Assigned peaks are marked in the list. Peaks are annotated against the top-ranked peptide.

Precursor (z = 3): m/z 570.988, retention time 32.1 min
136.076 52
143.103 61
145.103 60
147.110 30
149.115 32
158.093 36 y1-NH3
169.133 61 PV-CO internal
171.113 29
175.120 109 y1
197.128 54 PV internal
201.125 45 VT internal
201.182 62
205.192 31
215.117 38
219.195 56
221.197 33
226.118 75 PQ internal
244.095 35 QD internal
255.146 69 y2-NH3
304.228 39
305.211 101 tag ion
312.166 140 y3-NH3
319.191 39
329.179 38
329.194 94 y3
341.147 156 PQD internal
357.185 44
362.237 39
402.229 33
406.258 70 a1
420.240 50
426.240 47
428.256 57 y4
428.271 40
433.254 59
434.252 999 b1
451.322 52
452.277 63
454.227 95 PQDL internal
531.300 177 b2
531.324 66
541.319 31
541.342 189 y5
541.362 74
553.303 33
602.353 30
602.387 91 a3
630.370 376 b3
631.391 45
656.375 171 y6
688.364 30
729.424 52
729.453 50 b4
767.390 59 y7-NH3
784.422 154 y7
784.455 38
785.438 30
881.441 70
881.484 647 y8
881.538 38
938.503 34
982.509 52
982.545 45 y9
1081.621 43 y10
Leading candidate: [+304.2054]-EPVVTPQDLVGPR (almost certain, 99%)
Calculated monoisotopic mass: 1709.9619 Da
Bonds covered: 11 of 12
Organism: Felis catus

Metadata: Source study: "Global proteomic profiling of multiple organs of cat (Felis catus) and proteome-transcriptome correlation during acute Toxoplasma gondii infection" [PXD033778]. Organism(s): Felis catus. Experimental condition: time: 7 days post-infection. Peptides were produced with trypsin as the protease. Instrument = TripleTOF 5600.